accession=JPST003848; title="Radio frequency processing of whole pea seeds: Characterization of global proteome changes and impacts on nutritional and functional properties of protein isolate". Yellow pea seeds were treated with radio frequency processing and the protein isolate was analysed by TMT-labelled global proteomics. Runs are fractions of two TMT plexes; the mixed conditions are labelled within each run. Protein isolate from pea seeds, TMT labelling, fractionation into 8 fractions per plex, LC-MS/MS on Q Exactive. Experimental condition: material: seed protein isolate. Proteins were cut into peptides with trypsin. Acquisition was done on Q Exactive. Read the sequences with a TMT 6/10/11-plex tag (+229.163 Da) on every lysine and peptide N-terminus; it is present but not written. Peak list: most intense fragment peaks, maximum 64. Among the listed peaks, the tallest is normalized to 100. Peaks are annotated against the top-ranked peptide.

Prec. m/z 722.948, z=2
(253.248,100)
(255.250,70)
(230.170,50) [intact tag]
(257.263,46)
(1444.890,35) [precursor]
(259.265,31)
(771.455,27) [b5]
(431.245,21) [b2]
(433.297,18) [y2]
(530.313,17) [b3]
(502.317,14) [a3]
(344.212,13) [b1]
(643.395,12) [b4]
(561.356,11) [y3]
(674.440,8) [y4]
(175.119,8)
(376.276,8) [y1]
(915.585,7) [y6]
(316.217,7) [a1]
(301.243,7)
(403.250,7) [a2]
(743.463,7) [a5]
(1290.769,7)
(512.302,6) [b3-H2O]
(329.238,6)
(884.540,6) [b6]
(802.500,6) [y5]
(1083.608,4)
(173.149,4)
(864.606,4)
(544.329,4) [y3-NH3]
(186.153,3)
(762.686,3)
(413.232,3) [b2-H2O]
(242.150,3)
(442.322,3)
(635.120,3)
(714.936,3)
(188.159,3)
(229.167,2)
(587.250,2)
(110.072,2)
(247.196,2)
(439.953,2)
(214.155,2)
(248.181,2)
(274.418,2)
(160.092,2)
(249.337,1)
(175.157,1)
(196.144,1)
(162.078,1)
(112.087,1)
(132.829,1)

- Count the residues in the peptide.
  It contains 9 residues.

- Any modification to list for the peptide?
  No, nothing to report.

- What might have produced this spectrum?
  NSVLQIQGK - 0.99